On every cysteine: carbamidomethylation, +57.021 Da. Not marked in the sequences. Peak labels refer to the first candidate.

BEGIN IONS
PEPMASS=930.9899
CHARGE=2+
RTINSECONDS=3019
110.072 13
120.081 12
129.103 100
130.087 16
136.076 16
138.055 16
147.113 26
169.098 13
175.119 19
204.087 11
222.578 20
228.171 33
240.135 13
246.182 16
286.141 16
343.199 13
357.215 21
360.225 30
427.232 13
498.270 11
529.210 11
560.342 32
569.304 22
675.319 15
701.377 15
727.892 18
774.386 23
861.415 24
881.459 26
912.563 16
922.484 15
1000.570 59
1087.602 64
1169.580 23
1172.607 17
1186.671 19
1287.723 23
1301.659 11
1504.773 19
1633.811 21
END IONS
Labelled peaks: 147.11 is y1 +K, 246.18 is y2 +V, 360.23 is y3 +N, 560.34 is y5 +SL, 1000.57 is y9, 1087.60 is y10 +S, 1186.67 is y11 +V, 1287.72 is y12 +T, 1504.77 is y14 +GC, 1633.81 is y15 +E, 881.46 is y16^2 +K, 228.17 is b2 +VK, 357.22 is b3 +E, 675.32 is b6 +GCT, 774.39 is b7 +V, 861.42 is b8 +S, 129.10 is y1-H2O, 130.09 is y1-NH3, 343.20 is y3-NH3, 922.48 is p-NH3^2
Likeliest peptide: VKEGCTVSPETISLNVK - 0.99
Modifications: only the fixed ones | Elemental formula: C79H137N21O28S | Intensity explained: 66% | Cleavages seen: 11 of 16 | Observed mass: 1859.965 Da

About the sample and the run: The biological source of the sample is Homo sapiens. Sample details: material: bladder tissue; method: LC-MS/MS, Q Exactive HF. Peptide fragmentation: HCD.